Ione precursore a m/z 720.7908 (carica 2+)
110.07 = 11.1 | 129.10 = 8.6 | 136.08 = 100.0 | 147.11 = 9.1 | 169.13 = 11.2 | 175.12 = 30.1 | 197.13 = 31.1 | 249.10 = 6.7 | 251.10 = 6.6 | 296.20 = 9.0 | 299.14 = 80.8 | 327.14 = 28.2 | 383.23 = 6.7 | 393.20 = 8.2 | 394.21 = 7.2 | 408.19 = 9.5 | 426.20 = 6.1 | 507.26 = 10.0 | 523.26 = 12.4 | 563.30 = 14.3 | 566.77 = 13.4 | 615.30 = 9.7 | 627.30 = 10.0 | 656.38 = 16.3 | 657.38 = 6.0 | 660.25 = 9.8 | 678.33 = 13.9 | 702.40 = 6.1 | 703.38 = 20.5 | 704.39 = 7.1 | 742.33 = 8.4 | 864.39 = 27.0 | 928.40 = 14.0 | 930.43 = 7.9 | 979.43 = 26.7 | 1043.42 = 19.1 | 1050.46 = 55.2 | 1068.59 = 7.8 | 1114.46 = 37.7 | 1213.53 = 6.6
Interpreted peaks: 175.12 = y1 +R, 393.20 = y3 +AM(+15.99), 627.30 = y5 +AY, 742.33 = y6 +D, 928.40 = y8 +GE, 1043.42 = y9 +D, 1114.46 = y10 +A, 327.14 = b2 +YY, 563.30 = y5-CH4SO, 678.33 = y6-CH4SO, 864.39 = y8-CH4SO, 979.43 = y9-CH4SO, 1050.46 = y10-CH4SO, 1213.53 = y11-CH4SO, 299.14 = a2, 136.08 = immonium Y
Putative peptide: YYADGEDAYAM(+15.99)R (high)
Mods: oxidation on M11; Mass error: +0.5 ppm; Intensity explained: 66%; Bonds covered: 7 of 11; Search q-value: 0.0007; Residues the ladder does not order: G5-E6, A8-Y9, A10-M11

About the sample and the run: The sample was prepared from Drosophila melanogaster. Sample conditions: strain: Schneider 2 (S2) cells; material: cultured cells; medium: Sf-900II serum-free medium. The digest was prepared with trypsin.